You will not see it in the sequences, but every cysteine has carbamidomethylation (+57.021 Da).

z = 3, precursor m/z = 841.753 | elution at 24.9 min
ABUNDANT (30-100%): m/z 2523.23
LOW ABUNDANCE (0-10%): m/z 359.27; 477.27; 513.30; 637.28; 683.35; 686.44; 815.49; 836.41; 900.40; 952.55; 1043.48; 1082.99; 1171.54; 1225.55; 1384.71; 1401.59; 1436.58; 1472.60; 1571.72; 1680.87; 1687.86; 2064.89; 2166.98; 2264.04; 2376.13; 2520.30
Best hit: VGDRNTEQEEGGEAVHEVEVVIK
Probability: 0.90
Not ruled out: none
PTMs: none | Bonds covered: 8 of 22 | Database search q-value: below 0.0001 | Organism: Homo sapiens | Precursor neutral mass: 2522.237 Da | Order not shown by the fragments: V1-Q8, E9-E13, V18-V20, I22-K23
Annotated peaks: [(359.27, "y3+"), (686.44, "y6+"), (815.49, "y7+"), (900.40, "b8+"), (952.55, "y8+"), (1082.99, "b20++"), (1401.59, "b13+"), (1472.60, "b14+"), (1571.72, "b15+"), (2264.04, "b21+"), (2523.23, "parent+")]

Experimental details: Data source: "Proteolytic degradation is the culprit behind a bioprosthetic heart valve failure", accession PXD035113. Organism of origin: Homo sapiens. Proteolytic enzyme: trypsin. Which instrument? maXis.